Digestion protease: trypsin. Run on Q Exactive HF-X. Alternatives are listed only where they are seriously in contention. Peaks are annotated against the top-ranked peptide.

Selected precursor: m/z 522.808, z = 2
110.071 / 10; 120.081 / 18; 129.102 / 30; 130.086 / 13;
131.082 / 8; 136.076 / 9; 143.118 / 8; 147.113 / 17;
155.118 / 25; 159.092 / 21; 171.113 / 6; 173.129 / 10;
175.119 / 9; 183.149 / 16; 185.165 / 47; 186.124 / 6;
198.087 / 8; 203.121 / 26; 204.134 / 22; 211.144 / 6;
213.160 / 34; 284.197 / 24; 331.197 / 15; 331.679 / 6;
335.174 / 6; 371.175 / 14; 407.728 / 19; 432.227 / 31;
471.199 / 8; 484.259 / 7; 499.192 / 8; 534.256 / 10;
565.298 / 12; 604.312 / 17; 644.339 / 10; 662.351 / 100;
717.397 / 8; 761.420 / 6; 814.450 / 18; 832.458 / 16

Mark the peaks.
y1: 147.11
y5: 565.30
y6: 662.35
y6++: 331.68
y7: 761.42
y8: 832.46
b2: 213.16
b3: 284.20
y1-H2O: 129.10
y1-NH3: 130.09
y6-H2O: 644.34
y8-H2O: 814.45
y8-H2O++: 407.73
a2: 185.17
VA-CO internal: 143.12
VA internal: 171.11
imm. F: 120.08

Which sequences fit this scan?
IVAVPPFSSK
Estimated probability: 0.99

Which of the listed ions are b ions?
b2 and b3.

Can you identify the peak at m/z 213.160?
m/z 213.160 is b2: the first 2 residues (IV), charge 1+.